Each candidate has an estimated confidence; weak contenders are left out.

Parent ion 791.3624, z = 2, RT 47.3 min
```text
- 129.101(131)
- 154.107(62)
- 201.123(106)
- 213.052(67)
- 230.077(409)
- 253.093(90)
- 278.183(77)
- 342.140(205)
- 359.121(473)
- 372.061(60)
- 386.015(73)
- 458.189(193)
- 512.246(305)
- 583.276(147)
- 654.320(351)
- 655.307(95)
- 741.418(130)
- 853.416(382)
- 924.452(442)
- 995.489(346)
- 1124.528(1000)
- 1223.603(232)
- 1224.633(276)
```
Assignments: 342.140 is y3; 512.246 is y5; 654.320 is y7; 853.416 is y9; 924.452 is y10; 995.489 is y11; 1124.528 is y12; 1223.603 is y13; 230.077 is b2; 359.121 is b3; 458.189 is b4; 213.052 is b2-17; 253.093 is int(HD)
Candidate sequences: {"NDEVEAAAQAAGIHDA": "secure, 99%"}
Modified residues: none
Calculated monoisotopic mass: 1580.7067 Da
Precursor mass error: +2.3 ppm
Explained intensity: 80%
Protein: ATP-binding cassette sub-family B member 6 (ABCB6, Q9NP58)
Residues: 693-708
Organism: Homo sapiens
Measured neutral mass: 1580.710 Da
Order taken from the database: N1-D2, A8-Q9, G12-I13, H14-A16

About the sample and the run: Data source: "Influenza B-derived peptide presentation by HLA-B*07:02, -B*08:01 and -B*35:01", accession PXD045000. Sample origin: Homo sapiens. Sample conditions: strain: C1R.B*07:02; material: B-lymphoblastoid cells; genotype: transfected with HLA-B*07:02; treatment: uninfected; extract: HLA class I peptides immunopurified with W6/32 antibody; fraction: pool 6. Enzyme: none (no digestion step). Analysis was carried out on Q Exactive.